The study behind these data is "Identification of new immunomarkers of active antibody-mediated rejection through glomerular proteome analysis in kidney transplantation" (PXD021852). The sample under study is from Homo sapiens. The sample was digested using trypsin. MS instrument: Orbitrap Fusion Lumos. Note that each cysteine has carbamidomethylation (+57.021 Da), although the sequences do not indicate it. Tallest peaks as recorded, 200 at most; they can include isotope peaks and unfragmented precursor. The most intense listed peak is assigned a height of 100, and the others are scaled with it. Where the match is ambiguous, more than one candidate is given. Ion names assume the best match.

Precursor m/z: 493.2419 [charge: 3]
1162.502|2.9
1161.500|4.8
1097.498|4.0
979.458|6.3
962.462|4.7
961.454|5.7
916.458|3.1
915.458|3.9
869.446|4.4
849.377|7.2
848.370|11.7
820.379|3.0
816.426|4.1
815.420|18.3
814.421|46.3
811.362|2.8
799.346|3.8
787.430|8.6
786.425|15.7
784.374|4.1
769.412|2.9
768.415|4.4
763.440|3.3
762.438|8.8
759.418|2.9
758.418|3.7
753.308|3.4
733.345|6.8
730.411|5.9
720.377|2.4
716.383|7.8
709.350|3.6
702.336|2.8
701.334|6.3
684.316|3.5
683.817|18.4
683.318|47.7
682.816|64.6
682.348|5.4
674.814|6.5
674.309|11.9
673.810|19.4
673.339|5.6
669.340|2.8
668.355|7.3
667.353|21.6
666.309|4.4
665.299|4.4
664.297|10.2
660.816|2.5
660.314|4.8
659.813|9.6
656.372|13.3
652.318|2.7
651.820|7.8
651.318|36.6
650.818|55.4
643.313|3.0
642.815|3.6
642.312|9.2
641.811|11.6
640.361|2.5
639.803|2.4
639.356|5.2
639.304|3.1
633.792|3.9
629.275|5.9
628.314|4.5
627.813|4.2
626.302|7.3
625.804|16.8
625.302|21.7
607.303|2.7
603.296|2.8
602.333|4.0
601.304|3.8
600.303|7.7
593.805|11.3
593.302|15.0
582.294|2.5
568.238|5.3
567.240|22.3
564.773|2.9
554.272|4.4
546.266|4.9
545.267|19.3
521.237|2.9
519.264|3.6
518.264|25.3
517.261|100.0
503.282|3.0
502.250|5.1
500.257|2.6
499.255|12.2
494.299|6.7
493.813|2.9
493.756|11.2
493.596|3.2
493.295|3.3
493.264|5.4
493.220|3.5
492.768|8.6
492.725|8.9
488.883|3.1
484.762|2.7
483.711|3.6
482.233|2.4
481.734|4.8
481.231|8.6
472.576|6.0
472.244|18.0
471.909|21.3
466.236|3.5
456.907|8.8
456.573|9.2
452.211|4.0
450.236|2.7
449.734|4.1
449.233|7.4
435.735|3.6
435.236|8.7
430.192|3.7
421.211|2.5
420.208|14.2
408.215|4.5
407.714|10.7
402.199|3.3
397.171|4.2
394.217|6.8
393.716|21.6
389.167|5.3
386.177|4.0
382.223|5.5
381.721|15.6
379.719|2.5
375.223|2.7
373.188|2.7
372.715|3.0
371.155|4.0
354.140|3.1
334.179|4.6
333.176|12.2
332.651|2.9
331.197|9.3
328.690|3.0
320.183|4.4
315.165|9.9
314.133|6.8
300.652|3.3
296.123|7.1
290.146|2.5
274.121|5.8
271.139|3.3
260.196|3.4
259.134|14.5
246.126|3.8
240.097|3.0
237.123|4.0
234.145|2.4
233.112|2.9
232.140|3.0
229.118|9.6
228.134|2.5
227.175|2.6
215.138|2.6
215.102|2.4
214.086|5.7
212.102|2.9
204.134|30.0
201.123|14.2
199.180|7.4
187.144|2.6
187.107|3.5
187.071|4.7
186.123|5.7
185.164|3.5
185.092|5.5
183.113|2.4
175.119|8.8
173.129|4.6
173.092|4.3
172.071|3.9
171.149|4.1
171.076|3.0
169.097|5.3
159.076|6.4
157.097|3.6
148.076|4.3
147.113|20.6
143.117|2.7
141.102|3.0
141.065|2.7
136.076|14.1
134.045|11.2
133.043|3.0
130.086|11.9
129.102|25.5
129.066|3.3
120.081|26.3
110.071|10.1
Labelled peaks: 147.113 y1+ +K, 204.134 y2+ +G, 333.176 y3+ +E, 420.208 y4+ +S, 517.261 y5+ +P, 259.134 y5++, 664.297 y6+ +M(ox), 332.651 y6++, 811.362 y7+ +F, 979.458 y9+ +PA, 625.302 y11++ +NR, 682.816 y12++ +S(fo), 229.118 b2+ +IS(fo), 667.353 b6+, 814.421 b7+ +F, 407.714 b7++, 961.454 b8+ +M(ox), 481.231 b8++, 129.102 y1-H2O+, 130.086 y1-NH3+, 186.123 y2-H2O+, 187.107 y2-NH3+, 402.199 y4-H2O+, 300.652 y6-CH4SO++, 915.458 y9-CH4SO+, 593.302 y11-CH4SO++, 650.818 y12-CH4SO++, 673.810 y12-H2O++, 290.146 b5-NH3++, 629.275 b11-NH3++, 201.123 a2+, 315.165 a3+, 639.356 a6+, 786.425 a7+, 471.909 precursor-CH4SO+++, 141.102 int(PA-CO), 157.097 int(PS-CO), 159.076 int(EG-CO), 169.097 int(PA), 185.092 int(PS), 187.071 int(EG), 296.123 int(PSE-H2O), 314.133 int(PSE), 371.155 int(PSEG), 386.177 int(S(fo)NR), 120.081 imm F, 334.179 y3+ isotope, 408.215 b7++ isotope, 421.211 y4+ isotope, 472.244 precursor-CH4SO+++ isotope, 472.576 precursor-CH4SO+++ 2nd isotope, 481.734 b8++ isotope, 482.233 b8++ 2nd isotope, 518.264 y5+ isotope, 519.264 y5+ 2nd isotope, 593.805 y11-CH4SO++ isotope, 625.804 y11++ isotope, 626.302 y11++ 2nd isotope, 640.361 a6+ isotope, 651.318 y12-CH4SO++ isotope, 651.820 y12-CH4SO++ 2nd isotope, 652.318 y12-CH4SO++ 3rd isotope, 665.299 y6+ isotope, 668.355 b6+ isotope, 674.309 y12-H2O++ isotope, 674.814 y12-H2O++ 2nd isotope, 683.318 y12++ isotope, 683.817 y12++ 2nd isotope, 684.316 y12++ 3rd isotope, 787.430 a7+ isotope, 815.420 b7+ isotope, 816.426 b7+ 2nd isotope, 916.458 y9-CH4SO+ isotope, 962.462 b8+ isotope
Assignment: IS(fo)NRPAFM(ox)PSEGK
How sure: 45%
Alternatives: LS(fo)NRPAFM(ox)PSEGK (45%)
The I/L forms fit the peaks equally well.